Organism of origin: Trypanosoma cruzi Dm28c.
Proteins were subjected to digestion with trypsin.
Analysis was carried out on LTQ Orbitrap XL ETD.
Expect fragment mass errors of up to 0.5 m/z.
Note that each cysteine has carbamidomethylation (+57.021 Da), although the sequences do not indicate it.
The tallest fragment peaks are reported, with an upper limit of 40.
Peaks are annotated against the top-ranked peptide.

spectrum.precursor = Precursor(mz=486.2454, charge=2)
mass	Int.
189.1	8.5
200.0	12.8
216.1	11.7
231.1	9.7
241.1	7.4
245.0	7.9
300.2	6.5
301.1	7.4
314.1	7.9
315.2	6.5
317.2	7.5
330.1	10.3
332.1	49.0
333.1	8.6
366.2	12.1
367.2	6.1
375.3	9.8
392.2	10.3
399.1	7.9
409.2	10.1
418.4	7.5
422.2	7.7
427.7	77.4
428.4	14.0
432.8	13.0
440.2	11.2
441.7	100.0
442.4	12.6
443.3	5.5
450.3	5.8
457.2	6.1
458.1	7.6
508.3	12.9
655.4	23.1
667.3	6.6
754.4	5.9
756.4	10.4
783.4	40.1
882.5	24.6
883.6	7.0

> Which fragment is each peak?
189.1 -> y2 | 216.1 -> b2 | 392.2 -> b7 2+ | 441.7 -> b8 2+ | 508.3 -> b4 | 655.4 -> b5 | 756.4 -> y7 | 783.4 -> b7 | 882.5 -> b8 | 883.6 -> b8 isotope

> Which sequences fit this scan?
SKEYFGAVA
Reliability: 99%
Also possible: none close

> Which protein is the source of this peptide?
thioredoxin-dependent peroxiredoxin (Tryp, O96763), residues 191 to 199 (shared; other genes: 5).

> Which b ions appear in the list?
b2, b4, b5, b7 and b8.